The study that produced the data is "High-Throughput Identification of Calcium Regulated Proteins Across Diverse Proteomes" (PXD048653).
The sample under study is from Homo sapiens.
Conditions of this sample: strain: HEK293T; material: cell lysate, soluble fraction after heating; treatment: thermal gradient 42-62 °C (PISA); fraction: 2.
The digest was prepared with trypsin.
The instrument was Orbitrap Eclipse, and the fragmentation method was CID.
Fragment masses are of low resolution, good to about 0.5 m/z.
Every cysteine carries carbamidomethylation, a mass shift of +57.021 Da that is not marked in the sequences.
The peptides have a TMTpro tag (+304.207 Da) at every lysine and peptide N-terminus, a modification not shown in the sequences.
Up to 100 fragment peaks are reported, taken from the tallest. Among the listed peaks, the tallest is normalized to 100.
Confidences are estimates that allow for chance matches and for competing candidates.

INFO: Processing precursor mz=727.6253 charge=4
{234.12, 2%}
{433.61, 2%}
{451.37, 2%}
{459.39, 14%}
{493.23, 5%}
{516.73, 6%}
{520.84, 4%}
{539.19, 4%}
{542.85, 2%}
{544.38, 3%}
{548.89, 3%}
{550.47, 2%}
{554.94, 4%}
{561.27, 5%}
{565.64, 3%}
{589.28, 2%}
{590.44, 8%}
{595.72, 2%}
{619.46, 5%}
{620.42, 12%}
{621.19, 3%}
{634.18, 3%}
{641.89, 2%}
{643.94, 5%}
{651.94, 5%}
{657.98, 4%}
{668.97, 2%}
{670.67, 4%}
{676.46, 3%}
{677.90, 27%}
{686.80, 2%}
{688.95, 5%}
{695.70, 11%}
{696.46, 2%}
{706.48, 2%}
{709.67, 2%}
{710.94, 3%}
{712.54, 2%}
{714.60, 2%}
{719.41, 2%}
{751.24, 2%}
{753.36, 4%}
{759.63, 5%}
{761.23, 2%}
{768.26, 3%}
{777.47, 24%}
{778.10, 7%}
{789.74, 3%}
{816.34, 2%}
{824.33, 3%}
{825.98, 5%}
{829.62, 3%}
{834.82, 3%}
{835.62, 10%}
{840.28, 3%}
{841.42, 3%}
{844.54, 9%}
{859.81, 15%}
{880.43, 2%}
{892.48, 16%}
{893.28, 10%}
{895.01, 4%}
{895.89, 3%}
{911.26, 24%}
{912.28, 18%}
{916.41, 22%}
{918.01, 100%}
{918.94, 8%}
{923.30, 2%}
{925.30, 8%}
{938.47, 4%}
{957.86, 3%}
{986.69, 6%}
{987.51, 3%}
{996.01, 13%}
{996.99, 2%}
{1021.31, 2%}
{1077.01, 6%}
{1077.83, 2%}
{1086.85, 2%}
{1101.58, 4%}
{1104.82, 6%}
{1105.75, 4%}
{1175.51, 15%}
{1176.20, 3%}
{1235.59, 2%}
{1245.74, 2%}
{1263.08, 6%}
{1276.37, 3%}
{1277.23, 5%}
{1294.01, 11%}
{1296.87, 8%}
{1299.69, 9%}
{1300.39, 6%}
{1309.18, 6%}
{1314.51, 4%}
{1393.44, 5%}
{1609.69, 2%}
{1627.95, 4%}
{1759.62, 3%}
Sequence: KEEEDDYEAASDFYRK (prob. 99%)
Modifications: only the fixed ones; Chemical formula: C110[13C]21H198N24[15N]6O43; Calculated mass: 2906.4756 Da; Explained intensity: 41%; Protein's organism: Homo sapiens; Precursor neutral mass: 2906.472 Da; Residues the ladder does not order: K1-E4, E8-A9, F13-R15
What each peak is: 451.37 = y1; 459.39 = y4 2+; 590.44 = y2-NH3; 620.42 = b5 2+; 677.90 = b6 2+; 695.70 = y9 2+; 709.67 = a1; 777.47 = y10 2+; 834.82 = y11 2+; 859.81 = b9 2+; 892.48 = y12 2+; 895.01 = b10 2+; 918.01 = y4; 918.94 = y4 M+1; 938.47 = b11 2+; 996.01 = b12 2+; 1101.58 = y6-H2O